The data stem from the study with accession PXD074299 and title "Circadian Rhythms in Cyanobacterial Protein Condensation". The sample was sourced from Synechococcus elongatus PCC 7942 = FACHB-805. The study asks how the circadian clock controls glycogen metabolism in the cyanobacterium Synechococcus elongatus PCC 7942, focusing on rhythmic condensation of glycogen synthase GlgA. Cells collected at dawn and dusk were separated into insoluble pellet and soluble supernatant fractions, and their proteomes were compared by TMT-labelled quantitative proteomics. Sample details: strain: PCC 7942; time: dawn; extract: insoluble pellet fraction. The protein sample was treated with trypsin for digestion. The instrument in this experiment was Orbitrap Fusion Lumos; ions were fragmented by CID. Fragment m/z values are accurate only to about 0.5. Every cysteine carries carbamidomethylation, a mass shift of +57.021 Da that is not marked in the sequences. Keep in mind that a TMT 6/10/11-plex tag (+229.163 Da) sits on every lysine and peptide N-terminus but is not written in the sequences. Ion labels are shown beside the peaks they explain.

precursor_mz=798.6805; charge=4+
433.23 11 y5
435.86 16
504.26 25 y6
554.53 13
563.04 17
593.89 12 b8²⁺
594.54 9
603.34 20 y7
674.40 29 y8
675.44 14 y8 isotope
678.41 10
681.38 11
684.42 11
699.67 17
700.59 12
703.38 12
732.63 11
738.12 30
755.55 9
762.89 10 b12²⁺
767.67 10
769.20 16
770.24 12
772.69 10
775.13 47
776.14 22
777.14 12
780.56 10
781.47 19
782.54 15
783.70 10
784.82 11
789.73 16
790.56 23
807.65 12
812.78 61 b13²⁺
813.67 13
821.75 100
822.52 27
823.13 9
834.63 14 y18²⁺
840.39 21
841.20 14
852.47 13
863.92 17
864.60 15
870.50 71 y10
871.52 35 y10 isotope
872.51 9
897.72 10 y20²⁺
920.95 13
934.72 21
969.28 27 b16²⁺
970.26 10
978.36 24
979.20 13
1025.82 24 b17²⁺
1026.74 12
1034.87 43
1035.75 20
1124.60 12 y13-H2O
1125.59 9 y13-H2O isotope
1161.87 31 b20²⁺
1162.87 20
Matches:
1. VFEALIQRPDGS[Dehydrated]VPESLGSQPVAVASGGGR: very low, 20%
2. VFEALIQRPD[Dehydrated]GSVPESLGSQPVAVASGGGR: very low, 10%
The fragments leave the site open.